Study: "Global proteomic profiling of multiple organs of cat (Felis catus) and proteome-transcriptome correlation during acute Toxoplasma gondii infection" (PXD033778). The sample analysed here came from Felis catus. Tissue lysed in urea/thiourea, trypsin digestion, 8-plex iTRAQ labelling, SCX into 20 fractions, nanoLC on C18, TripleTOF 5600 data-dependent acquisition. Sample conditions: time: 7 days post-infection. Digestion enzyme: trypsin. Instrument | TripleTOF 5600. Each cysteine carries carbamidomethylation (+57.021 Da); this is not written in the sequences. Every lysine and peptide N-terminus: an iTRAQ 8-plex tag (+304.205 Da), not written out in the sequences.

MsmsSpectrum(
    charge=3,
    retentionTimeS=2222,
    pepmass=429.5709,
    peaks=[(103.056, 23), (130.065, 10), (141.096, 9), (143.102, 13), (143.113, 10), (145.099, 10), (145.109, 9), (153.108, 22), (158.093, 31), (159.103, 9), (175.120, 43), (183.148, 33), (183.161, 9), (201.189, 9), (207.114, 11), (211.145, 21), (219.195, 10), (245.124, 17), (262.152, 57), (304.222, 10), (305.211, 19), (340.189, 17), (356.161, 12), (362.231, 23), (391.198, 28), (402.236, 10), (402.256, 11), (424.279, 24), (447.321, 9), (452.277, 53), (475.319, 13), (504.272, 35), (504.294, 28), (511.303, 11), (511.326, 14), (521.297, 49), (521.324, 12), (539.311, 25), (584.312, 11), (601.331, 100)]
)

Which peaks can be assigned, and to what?
y1-NH3 (158.093), y1 (175.120), int. PL-CO (183.148), int. PL (211.145), y2-NH3 (245.124), y2 (262.152), intact tag (305.211), int. PLE (340.189), y3 (391.198), a1 (424.279), b1 (452.277), y4 (504.272), a2 (511.326), b2-H2O (521.297), b2 (539.311), y5-NH3 (584.312), y5 (601.331)

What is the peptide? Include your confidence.
FSFPLESR 0.99

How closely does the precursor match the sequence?
The calculated m/z is 429.5731, so the error is -5.0 ppm.

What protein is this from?
MYB binding protein 1a (MYBBP1A, A0ABI8AC58), residues 504 to 511.